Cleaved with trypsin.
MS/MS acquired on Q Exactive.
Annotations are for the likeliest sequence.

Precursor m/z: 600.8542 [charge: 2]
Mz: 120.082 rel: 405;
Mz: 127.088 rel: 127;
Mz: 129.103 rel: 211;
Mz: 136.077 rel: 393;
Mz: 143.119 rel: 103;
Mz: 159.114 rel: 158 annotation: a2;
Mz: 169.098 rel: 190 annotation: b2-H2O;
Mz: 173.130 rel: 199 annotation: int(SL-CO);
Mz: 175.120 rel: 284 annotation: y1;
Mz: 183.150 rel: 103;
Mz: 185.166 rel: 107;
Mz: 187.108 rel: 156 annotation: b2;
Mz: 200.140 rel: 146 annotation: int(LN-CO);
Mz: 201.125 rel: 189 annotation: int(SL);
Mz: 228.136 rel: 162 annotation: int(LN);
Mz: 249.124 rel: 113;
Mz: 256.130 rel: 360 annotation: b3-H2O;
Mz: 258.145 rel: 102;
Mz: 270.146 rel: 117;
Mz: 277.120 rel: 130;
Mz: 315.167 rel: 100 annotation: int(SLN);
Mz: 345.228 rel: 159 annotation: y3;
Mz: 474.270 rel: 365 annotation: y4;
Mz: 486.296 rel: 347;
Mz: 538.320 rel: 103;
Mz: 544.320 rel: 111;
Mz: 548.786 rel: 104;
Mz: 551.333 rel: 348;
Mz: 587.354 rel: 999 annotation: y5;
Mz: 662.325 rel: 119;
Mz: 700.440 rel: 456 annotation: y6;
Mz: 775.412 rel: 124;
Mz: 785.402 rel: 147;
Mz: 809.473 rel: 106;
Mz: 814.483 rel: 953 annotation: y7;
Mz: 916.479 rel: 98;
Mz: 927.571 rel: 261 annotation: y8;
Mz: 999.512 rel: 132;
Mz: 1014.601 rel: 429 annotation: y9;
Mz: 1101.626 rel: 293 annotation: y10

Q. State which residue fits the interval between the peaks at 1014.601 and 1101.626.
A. The observed gap, 87.025, agrees with the residue mass of serine (S), 87.032.

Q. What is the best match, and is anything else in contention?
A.
  VSSLNIIEVAR, 99%

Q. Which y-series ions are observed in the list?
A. y1, y3, y4, y5, y6, y7, y8, y9 and y10.

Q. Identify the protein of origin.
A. Uncharacterized protein (At5g39080, A0A654G6D8), residues 2 to 12; number of other genes with the same peptide: 3.

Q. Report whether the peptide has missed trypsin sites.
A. The peptide contains none.